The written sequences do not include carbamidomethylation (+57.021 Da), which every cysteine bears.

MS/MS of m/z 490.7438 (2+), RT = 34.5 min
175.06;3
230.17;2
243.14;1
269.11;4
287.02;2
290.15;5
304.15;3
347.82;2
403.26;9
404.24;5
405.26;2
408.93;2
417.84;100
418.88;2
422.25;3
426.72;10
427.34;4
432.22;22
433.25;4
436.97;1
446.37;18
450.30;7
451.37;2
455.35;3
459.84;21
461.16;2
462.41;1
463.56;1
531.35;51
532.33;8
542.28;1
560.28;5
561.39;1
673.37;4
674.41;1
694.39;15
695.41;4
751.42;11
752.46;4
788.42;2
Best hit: AGTGYGAIDR
Est. probability: 99%
Alternative assignments: none
Modifications: none
Chemical formula: C41H65N13O15
Theoretical neutral mass: 979.4723 Da
Error: +0.8 ppm
Bonds covered: 8 of 9
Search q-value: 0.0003
From protein: Phosphotriesterase-related protein (mhp389, Q600R5)
Neutral mass: 979.473 Da
Order not fixed by the main ion series: G6-A7
Explained peaks:
175.06;3 y1
230.17;2 b3
243.14;1 ?
269.11;4 b4-H2O
287.02;2 ?
290.15;5 y2
304.15;3 ?
347.82;2 y6^2
403.26;9 y3
404.24;5 ?
405.26;2 ?
408.93;2 ?
417.84;100 y8-H2O^2
418.88;2 ?
422.25;3 a5
426.72;10 y8^2
427.34;4 ?
432.22;22 b5-H2O
433.25;4 ?
436.97;1 ?
446.37;18 y9-H2O^2
450.30;7 b5
451.37;2 b5 iso1
455.35;3 y9^2
459.84;21 ?
461.16;2 ?
462.41;1 ?
463.56;1 ?
531.35;51 y5
532.33;8 y5 iso1
542.28;1 ?
560.28;5 b7-H2O
561.39;1 b7-H2O iso1
673.37;4 b8-H2O
674.41;1 b8-H2O iso1
694.39;15 y6
695.41;4 y6 iso1
751.42;11 y7
752.46;4 y7 iso1
788.42;2 b9-H2O

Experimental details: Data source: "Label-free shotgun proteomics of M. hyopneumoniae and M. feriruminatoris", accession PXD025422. Species listed for the study: Mesomycoplasma hyopneumoniae 232 and Mycoplasma feriruminatoris. Conditions of this sample: strain: 232; material: cells; medium: Hayflick medium without glucose with 0.5% sodium pyruvate; time: 48 h growth. Proteolysis: trypsin. Precursors were fragmented using CID; instrument: LTQ Orbitrap Velos. Fragment m/z values are accurate only to about 0.5.